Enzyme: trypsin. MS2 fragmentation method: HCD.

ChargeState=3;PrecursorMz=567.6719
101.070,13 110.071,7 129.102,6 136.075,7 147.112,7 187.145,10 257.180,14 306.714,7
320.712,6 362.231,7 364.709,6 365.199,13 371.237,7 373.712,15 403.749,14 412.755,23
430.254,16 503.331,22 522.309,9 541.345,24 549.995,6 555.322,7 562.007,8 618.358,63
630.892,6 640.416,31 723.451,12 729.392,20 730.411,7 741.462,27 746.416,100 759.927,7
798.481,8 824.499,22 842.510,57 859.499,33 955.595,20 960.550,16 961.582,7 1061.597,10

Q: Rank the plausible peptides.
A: GLRTIVTTLQDSIRK
Conf.: 0.99

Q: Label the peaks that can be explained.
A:
imm(Q) 101.070
y1-H2O+ 129.102
y1+ 147.112
b6++ 320.712
b7-H2O++ 362.231
y6-H2O++ 364.709
y6-NH3++ 365.199
b7++ 371.237
y6++ 373.712
b8-H2O++ 412.755
y7++ 430.254
y4+ 503.331
b5+ 541.345
y5+ 618.358
b6+ 640.416
b7-H2O+ 723.451
y6-NH3+ 729.392
b7+ 741.462
y6+ 746.416
b8-H2O+ 824.499
b8+ 842.510
y7+ 859.499
b9+ 955.595
y8+ 960.550
y9+ 1061.597

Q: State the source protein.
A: Thrombospondin-1 (THBS1, P07996), residues 286 to 300.